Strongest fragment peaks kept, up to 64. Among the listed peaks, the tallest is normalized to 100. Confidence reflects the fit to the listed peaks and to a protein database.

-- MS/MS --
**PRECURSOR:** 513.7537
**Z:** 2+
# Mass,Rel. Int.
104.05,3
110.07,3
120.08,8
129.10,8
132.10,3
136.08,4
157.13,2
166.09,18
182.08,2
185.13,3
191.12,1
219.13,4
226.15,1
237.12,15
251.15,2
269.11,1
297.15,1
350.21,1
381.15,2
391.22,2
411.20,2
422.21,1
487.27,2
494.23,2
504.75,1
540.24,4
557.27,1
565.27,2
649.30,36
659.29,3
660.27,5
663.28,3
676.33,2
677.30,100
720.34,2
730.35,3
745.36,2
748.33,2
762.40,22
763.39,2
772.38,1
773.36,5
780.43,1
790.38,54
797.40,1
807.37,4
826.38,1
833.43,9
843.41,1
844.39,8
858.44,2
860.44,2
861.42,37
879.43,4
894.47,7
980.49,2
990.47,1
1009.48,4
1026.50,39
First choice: (pyro)-QGKNEHLAF
P(correct): 0.99
Molecular formula: C46H67N13O14 | Calculated mass: 1025.4930 Da | Explained intensity: 80% | Bond coverage: 7 of 8 | Protein match: ERI1 exoribonuclease 2 (ERI2, A8K979) | Measured neutral mass: 1025.493 Da
Peak assignments: {"110.07": "imm H", "120.08": "imm F", "157.13": "int LA-CO", "166.09": "y1", "185.13": "int LA", "237.12": "y2", "251.15": "int HL", "297.15": "b3", "350.21": "y3", "381.15": "int NEH", "411.20": "b4", "422.21": "b8-H2O^2", "487.27": "y4", "494.23": "int NEHL", "504.75": "p-H2O^2", "540.24": "b5", "649.30": "a6", "659.29": "b6-H2O", "660.27": "b6-NH3", "677.30": "b6", "730.35": "y6", "772.38": "b7-H2O", "773.36": "b7-NH3", "790.38": "b7", "833.43": "a8", "843.41": "b8-H2O", "844.39": "b8-NH3", "858.44": "y7", "861.42": "b8", "1026.50": "p"}

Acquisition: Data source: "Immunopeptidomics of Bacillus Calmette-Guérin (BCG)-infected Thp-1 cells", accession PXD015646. Experimental condition: organism: Homo sapiens infected with Mycobacterium bovis BCG; strain: THP-1; material: macrophage-like cells (PMA-differentiated); treatment: infection with BCG-GFP; extract: HLA class I-bound peptides (W6/32 immunoprecipitation); fraction: pooled odd HPLC fractions. The spectra come from peptides that were not subjected to protease digestion. MS instrument: Orbitrap Fusion Lumos.